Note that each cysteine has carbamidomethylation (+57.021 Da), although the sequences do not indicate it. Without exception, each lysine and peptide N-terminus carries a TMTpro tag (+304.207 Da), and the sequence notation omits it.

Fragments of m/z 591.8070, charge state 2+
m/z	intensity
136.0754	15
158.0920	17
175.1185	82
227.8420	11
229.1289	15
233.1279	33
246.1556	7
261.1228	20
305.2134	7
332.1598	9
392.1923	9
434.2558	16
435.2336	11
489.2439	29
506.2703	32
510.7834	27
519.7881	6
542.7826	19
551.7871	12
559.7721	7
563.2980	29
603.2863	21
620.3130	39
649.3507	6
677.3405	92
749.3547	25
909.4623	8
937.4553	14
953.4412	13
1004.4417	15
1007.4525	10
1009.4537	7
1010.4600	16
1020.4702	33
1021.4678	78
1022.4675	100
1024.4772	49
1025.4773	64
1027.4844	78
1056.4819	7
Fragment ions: {"y1 +R": 175.1185, "y2 +A": 246.1556, "y4 +PY": 506.2703, "y5 +N": 620.3130, "y6 +E": 749.3547, "b1 +E": 434.2558, "b2 +E": 563.2980, "b3 +N": 677.3405, "b5 +PY": 937.4553, "y1-NH3": 158.0920, "y2-NH3": 229.1289, "y3-NH3": 392.1923, "y4-NH3": 489.2439, "y5-NH3": 603.2863, "a3": 649.3507, "a5": 909.4623, "int PY-CO": 233.1279, "int PY": 261.1228, "int PYA": 332.1598, "imm. Y": 136.0754, "intact tag": 305.2134}
Hits:
1. EENPYAR: very strong, 99%
Modified residues: only the fixed ones | Formula: C45[13C]7H80N12[15N]2O17 | Calculated monoisotopic mass: 1181.6001 Da | Precursor mass error: -0.6 ppm | Bonds covered: 5 of 6 | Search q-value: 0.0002 | From protein: Pituitary tumor-transforming gene 1 protein-interacting protein (PTTG1IP, P53801) | Residues: 170-176 | Observed mass: 1181.599 Da | Order taken from the database: P4-Y5

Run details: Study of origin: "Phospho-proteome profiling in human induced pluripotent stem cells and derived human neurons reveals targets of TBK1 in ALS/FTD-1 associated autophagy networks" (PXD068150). The sample comes from Homo sapiens. Proteolysis: trypsin. Precursor fragmentation: HCD.